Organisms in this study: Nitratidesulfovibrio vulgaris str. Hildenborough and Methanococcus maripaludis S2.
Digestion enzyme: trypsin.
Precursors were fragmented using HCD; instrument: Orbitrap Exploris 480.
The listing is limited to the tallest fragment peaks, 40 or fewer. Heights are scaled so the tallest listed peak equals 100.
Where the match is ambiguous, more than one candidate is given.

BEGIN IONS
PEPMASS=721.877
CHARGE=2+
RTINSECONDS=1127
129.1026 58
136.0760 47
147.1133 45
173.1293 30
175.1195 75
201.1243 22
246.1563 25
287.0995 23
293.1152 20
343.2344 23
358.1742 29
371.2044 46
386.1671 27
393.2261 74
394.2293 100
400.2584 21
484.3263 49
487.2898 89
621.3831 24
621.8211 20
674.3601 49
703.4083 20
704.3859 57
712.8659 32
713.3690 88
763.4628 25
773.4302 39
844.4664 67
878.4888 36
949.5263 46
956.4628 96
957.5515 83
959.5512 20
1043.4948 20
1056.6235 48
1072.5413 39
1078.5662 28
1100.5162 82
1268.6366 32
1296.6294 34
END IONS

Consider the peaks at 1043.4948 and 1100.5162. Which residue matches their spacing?
Here the gap is 57.0214, a match for glycine (G) with its residue mass of 57.0215.

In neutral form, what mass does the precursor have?
Using (m/z − 1.00728) × 2, the mass is 1441.739 Da.

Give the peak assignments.
129.10  y1-H2O
147.11  y1
343.23  y3
371.20  b3
400.26  y4
487.29  y5
712.87  p-H2O^2+
713.37  b6
956.46  b8
1043.49  b9
1072.54  y10
1100.52  b10
1268.64  y12-H2O
1296.63  b12

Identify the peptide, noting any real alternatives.
#1 RVDVGWQDSGPVK (confidence 99%)
Probable second peptide in the scan: SLYEADAAHPIVR, 2+, precursor 721.38. Ions: y1 175.12, b2 201.12, y4 484.33, y5 621.38, y7 763.46, y8 878.49, y9 949.53, y10 1078.57